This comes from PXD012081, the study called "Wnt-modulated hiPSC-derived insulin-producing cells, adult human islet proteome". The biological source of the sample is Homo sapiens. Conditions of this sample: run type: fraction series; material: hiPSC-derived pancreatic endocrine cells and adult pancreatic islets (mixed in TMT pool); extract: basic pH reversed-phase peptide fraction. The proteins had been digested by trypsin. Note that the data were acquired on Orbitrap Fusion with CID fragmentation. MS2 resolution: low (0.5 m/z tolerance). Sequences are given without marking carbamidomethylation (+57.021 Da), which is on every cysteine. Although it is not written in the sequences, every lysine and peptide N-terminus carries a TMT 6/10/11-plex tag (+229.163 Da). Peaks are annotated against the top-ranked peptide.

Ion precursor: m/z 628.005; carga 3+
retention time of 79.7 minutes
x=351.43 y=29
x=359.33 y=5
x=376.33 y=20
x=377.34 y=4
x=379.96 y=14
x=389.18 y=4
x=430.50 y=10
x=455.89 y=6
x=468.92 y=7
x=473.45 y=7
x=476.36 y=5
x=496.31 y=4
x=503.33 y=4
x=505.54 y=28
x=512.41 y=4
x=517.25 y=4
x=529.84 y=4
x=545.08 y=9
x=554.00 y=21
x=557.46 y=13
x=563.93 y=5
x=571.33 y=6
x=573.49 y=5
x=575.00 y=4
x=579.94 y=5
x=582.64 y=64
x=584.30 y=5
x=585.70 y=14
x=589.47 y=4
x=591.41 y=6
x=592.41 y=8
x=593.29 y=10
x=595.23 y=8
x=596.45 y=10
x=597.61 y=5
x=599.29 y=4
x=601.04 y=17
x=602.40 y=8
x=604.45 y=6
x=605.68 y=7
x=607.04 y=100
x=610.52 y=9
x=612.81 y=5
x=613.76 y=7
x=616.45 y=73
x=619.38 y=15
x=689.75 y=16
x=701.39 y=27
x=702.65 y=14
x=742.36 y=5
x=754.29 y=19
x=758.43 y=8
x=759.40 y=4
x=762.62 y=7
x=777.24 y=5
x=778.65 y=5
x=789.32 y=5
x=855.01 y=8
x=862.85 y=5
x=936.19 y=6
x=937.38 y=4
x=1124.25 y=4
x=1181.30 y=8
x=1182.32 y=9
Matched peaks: 376.33 (y1) | 505.54 (y2) | 604.45 (y3) | 701.39 (y4) | 351.43 (y4²⁺) | 758.43 (y5) | 379.96 (y5²⁺) | 430.50 (y6²⁺) | 476.36 (b2) | 573.49 (b3) | 789.32 (b5) | 468.92 (b6²⁺) | 512.41 (b7²⁺) | 591.41 (b9²⁺) | 689.75 (b11²⁺) | 754.29 (b12²⁺) | 554.00 (b8-H2O²⁺) | 582.64 (b9-H2O²⁺) | 759.40 (y5 iso1)
Call: M[Oxidation]VPSEFSTGPVEK
Est. probability: 0.99
Elemental formula: C78[13C]8H138N16[15N]2O26S
Monoisotopic mass: 1880.9959 Da
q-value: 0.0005
Organism: Homo sapiens
Stretches of unproven order: M1-V2, S4-E5